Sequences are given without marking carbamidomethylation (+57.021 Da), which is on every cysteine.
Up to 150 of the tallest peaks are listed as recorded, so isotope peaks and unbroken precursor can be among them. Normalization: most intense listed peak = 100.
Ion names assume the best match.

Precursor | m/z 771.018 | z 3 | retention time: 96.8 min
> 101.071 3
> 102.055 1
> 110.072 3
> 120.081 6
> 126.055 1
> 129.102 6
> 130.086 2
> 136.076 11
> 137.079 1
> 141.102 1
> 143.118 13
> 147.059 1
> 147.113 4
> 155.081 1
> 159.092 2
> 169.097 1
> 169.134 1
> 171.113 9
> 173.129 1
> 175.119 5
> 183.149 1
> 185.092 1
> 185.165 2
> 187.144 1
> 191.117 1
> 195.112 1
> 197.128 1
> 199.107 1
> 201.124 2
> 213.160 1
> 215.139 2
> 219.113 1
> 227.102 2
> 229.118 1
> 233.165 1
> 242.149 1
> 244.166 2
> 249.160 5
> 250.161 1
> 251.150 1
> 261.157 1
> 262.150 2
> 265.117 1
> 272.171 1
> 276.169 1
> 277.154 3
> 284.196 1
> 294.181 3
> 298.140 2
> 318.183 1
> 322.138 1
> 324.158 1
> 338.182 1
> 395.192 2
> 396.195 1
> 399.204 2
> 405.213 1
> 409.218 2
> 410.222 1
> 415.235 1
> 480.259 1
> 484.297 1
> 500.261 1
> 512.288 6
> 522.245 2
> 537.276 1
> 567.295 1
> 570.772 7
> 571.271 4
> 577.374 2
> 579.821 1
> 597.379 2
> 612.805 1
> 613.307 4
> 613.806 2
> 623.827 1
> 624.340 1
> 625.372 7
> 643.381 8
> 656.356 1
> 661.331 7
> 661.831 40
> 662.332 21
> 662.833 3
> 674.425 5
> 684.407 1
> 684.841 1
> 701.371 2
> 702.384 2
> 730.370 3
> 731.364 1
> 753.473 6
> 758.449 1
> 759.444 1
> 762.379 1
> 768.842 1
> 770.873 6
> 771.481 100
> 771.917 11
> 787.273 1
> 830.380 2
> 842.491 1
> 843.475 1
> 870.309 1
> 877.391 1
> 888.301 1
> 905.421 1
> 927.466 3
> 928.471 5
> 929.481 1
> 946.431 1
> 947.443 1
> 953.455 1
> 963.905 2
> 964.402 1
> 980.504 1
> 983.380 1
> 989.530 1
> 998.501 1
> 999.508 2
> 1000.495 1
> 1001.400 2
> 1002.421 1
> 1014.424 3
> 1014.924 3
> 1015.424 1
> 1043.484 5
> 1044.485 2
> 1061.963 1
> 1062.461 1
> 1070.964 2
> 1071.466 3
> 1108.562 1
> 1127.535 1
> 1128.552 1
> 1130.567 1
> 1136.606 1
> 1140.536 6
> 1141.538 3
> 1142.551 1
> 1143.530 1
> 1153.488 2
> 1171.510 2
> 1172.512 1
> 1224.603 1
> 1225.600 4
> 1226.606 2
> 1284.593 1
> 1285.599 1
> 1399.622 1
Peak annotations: 147.113 = y_1 | 294.181 = y_2 | 480.259 = y_3 | 567.295 = y_4 | 946.431 = y_7 | 1043.484 = y_8 | 522.245 = y_8^2 | 1140.536 = y_9 | 570.772 = y_9^2 | 1284.593 = y_11 | 1399.622 = y_12 | 768.842 = y_13^2 | 963.905 = y_16^2 | 1014.424 = y_17^2 | 1070.964 = y_18^2 | 171.113 = b_2 | 284.196 = b_3 | 1171.510 = b_11 | 129.102 = y_1-H2O | 130.086 = y_1-NH3 | 276.169 = y_2-H2O | 277.154 = y_2-NH3 | 1061.963 = y_18-H2O^2 | 1153.488 = b_11-H2O | 143.118 = a_2 | 102.055 = immonium E | 110.072 = immonium H | 120.081 = immonium F | 136.076 = immonium Y | 159.092 = immonium W | 137.079 = immonium Y M+1 | 571.271 = y_9^2 M+1 | 964.402 = y_16^2 M+1 | 1014.924 = y_17^2 M+1 | 1015.424 = y_17^2 M+2 | 1044.485 = y_8 M+1 | 1062.461 = y_18-H2O^2 M+1 | 1071.466 = y_18^2 M+1 | 1141.538 = y_9 M+1 | 1142.551 = y_9 M+2 | 1172.512 = b_11 M+1 | 1285.599 = y_11 M+1
Proposed sequence: AVLTCSE(me)HDGSPPSEYSWFK (confidence 0.55) or AVLTCSEHD(me)GSPPSEYSWFK (confidence 0.35) or anything else (confidence 0.10)
The site of the modification is ambiguous.
Protein match: Junctional adhesion molecule A (F11r, O88792) | Position in protein: 148-167 | Observed mass: 2310.032 Da

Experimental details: The sample was taken from Mus musculus. Sample conditions: genotype: wild type; material: lung; extract: integral membrane fraction (carbonate-extracted); time: adult. Enzymatic digestion was performed using trypsin.